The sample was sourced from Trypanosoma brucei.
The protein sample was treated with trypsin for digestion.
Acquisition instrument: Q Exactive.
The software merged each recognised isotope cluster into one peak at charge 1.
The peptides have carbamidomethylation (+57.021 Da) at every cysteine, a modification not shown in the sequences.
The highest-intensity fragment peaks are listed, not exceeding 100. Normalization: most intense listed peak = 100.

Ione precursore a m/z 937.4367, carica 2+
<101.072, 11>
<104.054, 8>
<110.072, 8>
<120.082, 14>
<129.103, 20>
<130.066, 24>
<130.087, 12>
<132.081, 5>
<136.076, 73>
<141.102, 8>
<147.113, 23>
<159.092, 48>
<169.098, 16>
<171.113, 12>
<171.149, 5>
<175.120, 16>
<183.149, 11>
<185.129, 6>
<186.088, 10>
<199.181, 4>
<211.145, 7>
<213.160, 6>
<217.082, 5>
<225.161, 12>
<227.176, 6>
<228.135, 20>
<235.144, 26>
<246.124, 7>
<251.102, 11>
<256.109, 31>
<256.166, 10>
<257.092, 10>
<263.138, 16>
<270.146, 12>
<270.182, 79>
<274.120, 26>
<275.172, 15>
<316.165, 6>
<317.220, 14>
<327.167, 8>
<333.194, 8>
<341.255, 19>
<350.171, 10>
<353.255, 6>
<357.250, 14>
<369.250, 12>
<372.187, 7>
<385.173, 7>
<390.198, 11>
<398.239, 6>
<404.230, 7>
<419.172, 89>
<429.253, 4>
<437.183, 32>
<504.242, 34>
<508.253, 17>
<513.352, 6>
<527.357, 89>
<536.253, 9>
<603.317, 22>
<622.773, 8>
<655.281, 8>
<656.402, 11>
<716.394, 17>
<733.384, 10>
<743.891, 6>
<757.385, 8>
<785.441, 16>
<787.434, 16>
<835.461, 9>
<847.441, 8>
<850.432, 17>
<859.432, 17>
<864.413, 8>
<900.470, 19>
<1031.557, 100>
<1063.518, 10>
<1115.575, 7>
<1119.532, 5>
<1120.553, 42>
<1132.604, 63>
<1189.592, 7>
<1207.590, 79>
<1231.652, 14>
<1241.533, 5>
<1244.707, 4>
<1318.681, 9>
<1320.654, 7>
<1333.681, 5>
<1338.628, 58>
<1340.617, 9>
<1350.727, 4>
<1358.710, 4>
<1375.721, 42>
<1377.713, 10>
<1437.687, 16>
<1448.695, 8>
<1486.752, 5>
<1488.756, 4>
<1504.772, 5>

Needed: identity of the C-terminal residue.
That is lysine (K).

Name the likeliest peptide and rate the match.
WSYVMSGYDEEPLGLK
Certainty: 99%

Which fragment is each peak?
y(5)	527.36
b(3)-H2O	419.17
y(11)	1207.59
imm(Y)	136.08
y(12)	1338.63
imm(W)	159.09
y(10)	1120.55
b(3)	437.18
b(2)-H2O	256.11
b(2)	274.12
internal-YV-CO	235.14
y(1)	147.11
y(1)-H2O	129.10
y(8)	900.47
y(13)	1437.69
internal-YV	263.14
y(7)	785.44
y(3)	317.22
y(1)-NH3	130.09
internal-LG	171.11
y(6)	656.40
internal-PL-CO	183.15
internal-SY	251.10
internal-SYV	350.17
b(4)	536.25
imm(M)	104.05
internal-PL	211.15
a(2)	246.12

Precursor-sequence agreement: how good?
Referenced to the computed m/z of 937.4375, the error is -0.8 ppm.

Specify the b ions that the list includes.
b2, b3 and b4.

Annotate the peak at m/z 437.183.
The signal at m/z 437.183 corresponds to b(3), namely the first 3 residues (WSY), charge 1+.